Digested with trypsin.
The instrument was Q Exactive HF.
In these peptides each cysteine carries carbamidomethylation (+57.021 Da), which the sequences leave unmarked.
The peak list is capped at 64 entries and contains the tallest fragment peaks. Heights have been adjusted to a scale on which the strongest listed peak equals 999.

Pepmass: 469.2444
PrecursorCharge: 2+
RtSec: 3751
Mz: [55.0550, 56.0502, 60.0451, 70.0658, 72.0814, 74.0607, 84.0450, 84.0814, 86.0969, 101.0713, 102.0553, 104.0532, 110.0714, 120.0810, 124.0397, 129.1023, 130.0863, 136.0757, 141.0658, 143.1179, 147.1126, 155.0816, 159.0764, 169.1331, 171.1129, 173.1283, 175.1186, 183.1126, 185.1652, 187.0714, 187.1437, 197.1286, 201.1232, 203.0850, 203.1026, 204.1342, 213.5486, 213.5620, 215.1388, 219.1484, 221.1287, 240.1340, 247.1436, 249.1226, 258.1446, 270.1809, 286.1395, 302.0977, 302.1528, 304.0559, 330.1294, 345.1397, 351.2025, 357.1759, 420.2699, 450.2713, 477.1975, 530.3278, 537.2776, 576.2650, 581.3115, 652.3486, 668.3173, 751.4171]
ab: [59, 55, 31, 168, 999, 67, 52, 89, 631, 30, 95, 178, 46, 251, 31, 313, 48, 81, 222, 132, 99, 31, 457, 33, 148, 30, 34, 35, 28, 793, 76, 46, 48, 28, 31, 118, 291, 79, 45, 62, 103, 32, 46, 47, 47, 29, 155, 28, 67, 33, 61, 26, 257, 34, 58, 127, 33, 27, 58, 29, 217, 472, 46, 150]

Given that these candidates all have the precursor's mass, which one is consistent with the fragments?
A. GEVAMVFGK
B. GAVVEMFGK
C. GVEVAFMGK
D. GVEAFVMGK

A, which is GEVAMVFGK. Ion matches (b and y): 10 for A, 3 for B, 4 for C and 6 for D.

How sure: 0.99
Peak annotations: 72.0814 is immonium V, 187.0714 is b2+, 652.3486 is y6+, 159.0764 is a2+, 129.1023 is y1-H2O+, 351.2025 is y3+, 120.0810 is immonium F, 581.3115 is y5+, 104.0532 is immonium M, 286.1395 is b3+, 751.4171 is y7+, 171.1129 is int. VA, 143.1179 is int. VA-CO, 450.2713 is y4+, 204.1342 is y2+, 147.1126 is y1+, 102.0553 is immonium E, 84.0814 is immonium K-NH3, 302.1528 is int. VAM, 219.1484 is int. VF-CO, 84.0450 is immonium E-H2O, 130.0863 is y1-NH3+, 258.1446 is a3+, 247.1436 is int. VF, 357.1759 is b4+, 203.0850 is int. AM